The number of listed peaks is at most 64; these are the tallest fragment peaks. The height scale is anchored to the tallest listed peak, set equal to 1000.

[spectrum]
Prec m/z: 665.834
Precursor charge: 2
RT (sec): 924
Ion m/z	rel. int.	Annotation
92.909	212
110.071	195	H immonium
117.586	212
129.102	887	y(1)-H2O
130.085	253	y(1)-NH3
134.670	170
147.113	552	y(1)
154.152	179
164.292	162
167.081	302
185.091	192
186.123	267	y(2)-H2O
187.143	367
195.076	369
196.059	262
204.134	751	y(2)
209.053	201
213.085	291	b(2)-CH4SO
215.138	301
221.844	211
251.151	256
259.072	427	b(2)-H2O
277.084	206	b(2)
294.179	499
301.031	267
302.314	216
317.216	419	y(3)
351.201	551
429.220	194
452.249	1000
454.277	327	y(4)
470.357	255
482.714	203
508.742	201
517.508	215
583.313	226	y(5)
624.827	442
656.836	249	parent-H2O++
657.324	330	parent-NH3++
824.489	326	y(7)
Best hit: EM[+15.9949]ETLKEHLGK
Chance of being right: 0.99
Also possible: n/a
Modified residues: oxidation on M2 | Molecular formula: C56H95N15O20S | Calculated monoisotopic mass: 1329.6599 Da | Intensity explained: 43% | Backbone bonds with an ion: 7 of 10 | Protein match: Ferric uptake regulation protein (fur, A0A0K2G8T7) | Position in protein: 7-17 | Organism: Nitrospira moscoviensis | Order not fixed by the main ion series: E1-M2, E3-T4, L5-K6

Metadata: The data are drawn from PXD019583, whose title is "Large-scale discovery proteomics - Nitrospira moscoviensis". Source species: Nitrospira moscoviensis. Sample conditions: run type: fraction series; strain: M-1; genome: NZ_CP011801.1; material: cells; medium: NOB mineral salts medium with nitrite; setting: membrane bioreactor, steady state; extract: soluble protein fraction, high pH reversed-phase fractionated; fraction: high pH fraction 3. Proteolytic enzyme: trypsin. Measurements were performed with Q Exactive as the instrument.